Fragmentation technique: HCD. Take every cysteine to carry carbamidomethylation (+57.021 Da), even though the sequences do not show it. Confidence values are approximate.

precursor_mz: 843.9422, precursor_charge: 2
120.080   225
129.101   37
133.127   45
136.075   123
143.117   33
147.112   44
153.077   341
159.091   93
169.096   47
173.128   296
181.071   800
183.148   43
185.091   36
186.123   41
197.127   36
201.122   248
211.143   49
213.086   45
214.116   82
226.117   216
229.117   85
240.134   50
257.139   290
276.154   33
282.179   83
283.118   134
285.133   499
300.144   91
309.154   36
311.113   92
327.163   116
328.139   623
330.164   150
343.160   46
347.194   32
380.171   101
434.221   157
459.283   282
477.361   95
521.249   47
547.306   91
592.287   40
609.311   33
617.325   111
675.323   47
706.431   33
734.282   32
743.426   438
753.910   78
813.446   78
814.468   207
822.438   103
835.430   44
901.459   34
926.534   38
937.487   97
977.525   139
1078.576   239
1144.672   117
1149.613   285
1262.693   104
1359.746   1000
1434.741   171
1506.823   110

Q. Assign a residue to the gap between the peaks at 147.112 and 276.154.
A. The gap amounts to 129.042; the matching residue is glutamate (E) at residue mass 129.043.

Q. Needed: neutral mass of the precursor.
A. 1685.870 Da, the result of (m/z minus 1.00728) times 2.

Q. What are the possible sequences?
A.
1. [+43.0058]-HFPLATYAPVISAEK | 0.99

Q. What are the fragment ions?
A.
- 120.080: Imm-F
- 129.101: y1-H2O+
- 136.075: Imm-Y
- 147.112: y1+
- 153.077: a1+
- 169.096: int AP
- 173.128: int IS-CO
- 181.071: b1+
- 183.148: int PL-CO
- 197.127: int PV
- 201.122: int IS
- 211.143: int PL
- 276.154: y2+
- 282.179: int PLA
- 300.144: a2+
- 328.139: b2+
- 330.164: y3-NH3+
- 347.194: y3+
- 434.221: y4+
- 547.306: y5+
- 609.311: b5+
- 617.325: int PLATYA
- 743.426: y7+
- 753.910: y14++
- 814.468: y8+
- 835.430: parent-NH3++
- 977.525: y9+
- 1078.576: y10+
- 1149.613: y11+
- 1262.693: y12+
- 1359.746: y13+
- 1506.823: y14+

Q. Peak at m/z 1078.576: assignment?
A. The ion observed at m/z 1078.576 is y10+. It represents the last 10 residues (TYAPVISAEK), charge 1+.

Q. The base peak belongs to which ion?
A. The peak at m/z 1359.746 is y13+: the last 13 residues (PLATYAPVISAEK), charge 1+.

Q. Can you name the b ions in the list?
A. b1, b2 and b5.

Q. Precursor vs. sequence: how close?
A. m/z (calc) = 843.9461; error = -4.7 ppm.